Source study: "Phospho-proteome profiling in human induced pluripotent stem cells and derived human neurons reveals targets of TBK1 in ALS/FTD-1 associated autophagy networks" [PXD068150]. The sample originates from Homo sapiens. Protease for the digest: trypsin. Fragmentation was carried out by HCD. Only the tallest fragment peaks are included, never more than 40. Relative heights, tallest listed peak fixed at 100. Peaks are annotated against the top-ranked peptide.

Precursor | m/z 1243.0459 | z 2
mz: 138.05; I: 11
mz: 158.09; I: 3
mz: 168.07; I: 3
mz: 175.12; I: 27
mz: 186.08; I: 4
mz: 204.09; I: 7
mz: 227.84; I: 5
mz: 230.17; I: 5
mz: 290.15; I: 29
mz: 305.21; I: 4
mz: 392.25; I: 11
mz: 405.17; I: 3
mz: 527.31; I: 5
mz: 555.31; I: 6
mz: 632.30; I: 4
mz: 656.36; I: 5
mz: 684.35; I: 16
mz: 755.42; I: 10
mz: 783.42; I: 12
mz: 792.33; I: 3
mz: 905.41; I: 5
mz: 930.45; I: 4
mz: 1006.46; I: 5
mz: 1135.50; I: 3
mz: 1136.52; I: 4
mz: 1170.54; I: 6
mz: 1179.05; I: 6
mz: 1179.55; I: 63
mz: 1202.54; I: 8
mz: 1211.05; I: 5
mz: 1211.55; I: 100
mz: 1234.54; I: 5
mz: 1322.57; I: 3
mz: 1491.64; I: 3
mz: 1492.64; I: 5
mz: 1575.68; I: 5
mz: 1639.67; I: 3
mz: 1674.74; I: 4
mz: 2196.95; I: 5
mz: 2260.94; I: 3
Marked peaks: y1 = 175.12; y2 = 290.15; y3 = 405.17; y5 = 632.30; y6 = 792.33; y7 = 905.41; y8 = 1006.46; y9 = 1135.50; b1 = 392.25; b2 = 555.31; b3 = 684.35; b4 = 783.42; b5 = 930.45; y1-NH3 = 158.09; y13-CH4SO = 1491.64; a2 = 527.31; a3 = 656.36; a4 = 755.42; precursor-CH4SO^2+ = 1211.05; precursor-NH3^2+ = 1234.54; cleaved tag = 305.21; y13-CH4SO M+1 = 1492.64
Plausible peptides:
#1 [TMTpro]-SYEVM[Oxidation]GSM[Oxidation]EETLC[Carbamidomethyl]NIDDR 0.99
Modifications: a TMTpro tag on the N-terminus, oxidation on M5, oxidation on M8 and carbamidomethylation on C13; Chemical formula: C94[13C]7H162N24[15N]2O40S3; Monoisotopic mass: 2484.0779 Da; Precursor mass error: -0.3 ppm; Share of listed intensity explained: 41%; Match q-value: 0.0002; From protein: LINE-1 type transposase domain-containing protein 1 (L1TD1, Q5T7N2); Protein positions: 167-184; Order not fixed by the main ion series: G6-E9, N14-I15